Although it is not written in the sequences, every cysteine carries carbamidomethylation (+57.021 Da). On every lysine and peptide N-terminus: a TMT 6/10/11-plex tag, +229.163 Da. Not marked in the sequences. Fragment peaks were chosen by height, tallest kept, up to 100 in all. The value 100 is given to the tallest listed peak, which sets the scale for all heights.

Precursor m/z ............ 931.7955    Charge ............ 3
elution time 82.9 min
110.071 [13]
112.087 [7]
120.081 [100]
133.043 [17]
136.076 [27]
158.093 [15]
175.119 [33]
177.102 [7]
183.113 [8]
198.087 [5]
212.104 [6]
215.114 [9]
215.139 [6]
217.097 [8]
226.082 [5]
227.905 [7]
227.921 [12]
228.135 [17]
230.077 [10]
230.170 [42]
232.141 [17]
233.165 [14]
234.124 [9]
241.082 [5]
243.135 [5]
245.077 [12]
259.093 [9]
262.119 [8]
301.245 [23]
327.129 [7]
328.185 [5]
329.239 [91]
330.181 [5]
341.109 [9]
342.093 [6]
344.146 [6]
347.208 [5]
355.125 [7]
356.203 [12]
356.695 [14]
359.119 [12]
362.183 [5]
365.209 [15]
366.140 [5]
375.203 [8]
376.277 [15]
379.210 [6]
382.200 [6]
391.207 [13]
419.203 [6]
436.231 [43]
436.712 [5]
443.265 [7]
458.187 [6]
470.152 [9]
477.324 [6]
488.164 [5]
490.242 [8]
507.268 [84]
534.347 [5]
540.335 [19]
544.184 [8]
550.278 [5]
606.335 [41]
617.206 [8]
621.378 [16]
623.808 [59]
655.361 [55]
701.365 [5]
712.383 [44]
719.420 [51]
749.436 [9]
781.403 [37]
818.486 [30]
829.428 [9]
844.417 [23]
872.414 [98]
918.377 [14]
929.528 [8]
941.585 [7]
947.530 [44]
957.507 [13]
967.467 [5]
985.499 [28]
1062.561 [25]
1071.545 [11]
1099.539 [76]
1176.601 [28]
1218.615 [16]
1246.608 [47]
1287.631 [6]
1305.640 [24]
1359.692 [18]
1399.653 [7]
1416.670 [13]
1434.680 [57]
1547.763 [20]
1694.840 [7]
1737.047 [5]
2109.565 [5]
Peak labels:
112.087: R-NH3 immonium
120.081: F immonium
133.043: C(cam) immonium
158.093: y1-NH3
175.119: y1
212.104: internal PN
215.114: y2-NH3
215.139: internal IE-CO
228.135: internal LN
230.077: internal ND
230.170: cleaved tag
232.141: y2
234.124: internal NF-CO
241.082: internal EE-H2O
243.135: internal IE
245.077: internal DE
259.093: internal EE
262.119: internal NF
301.245: a1
327.129: internal PND
329.239: b1
341.109: internal END-H2O
344.146: internal DEV
359.119: internal END
362.183: y3-NH3
375.203: internal LNF
379.210: y3
419.203: y4-NH3
436.231: y4
458.187: internal NDEV
488.164: internal EEND
490.242: y5-NH3
507.268: y5
540.335: b3
544.184: internal PNDGC
606.335: y6
655.361: b4
712.383: b5
719.420: y7
818.486: y8
844.417: a6
872.414: b6
929.528: y9-H2O
947.530: y9
957.507: a7
985.499: b7
1062.561: y10
1071.545: a8
1099.539: b8
1176.601: y11
1218.615: a9
1246.608: b9
1287.631: y12-H2O
1305.640: y12
1359.692: b10
1416.670: y13-H2O
1434.680: y13
1547.763: y14
1694.840: y15
Proposed sequence: VPNDGCLNFIEENDEVLVAGFGR
Probability: 99%
Formula: C119[13C]4H190N31[15N]O40S; Monoisotopic mass: 2792.3642 Da; Precursor mass error: +0.2 ppm; Bonds covered: 21 of 22; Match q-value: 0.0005; Protein: Small ribosomal subunit protein uS12 (RPS23, P62266); Location: 85-107; Organism: Homo sapiens; Peptide ends: one end was not made by the enzyme

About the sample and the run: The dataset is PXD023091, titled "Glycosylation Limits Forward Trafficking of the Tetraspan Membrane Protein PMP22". Sample organism: Homo sapiens. The study asks how N-glycosylation and ER quality control factors limit plasma membrane trafficking of PMP22 and its Charcot-Marie-Tooth disease variants. Myc-tagged wild type, glycosylation-deficient N41Q and unstable L16P PMP22 were expressed in HEK293 cells and co-immunoprecipitated with anti-myc beads; interacting proteins were quantified by TMT 6-plex against mock (untagged) controls. Sample details: strain: HEK293; material: cell lysate; treatment: anti-myc co-immunoprecipitation (PMP22 bait); extract: anti-myc immunoprecipitate; method: TMT 6-plex, MudPIT LC-MS/MS. Proteolysis: trypsin. Fragmentation was carried out by HCD.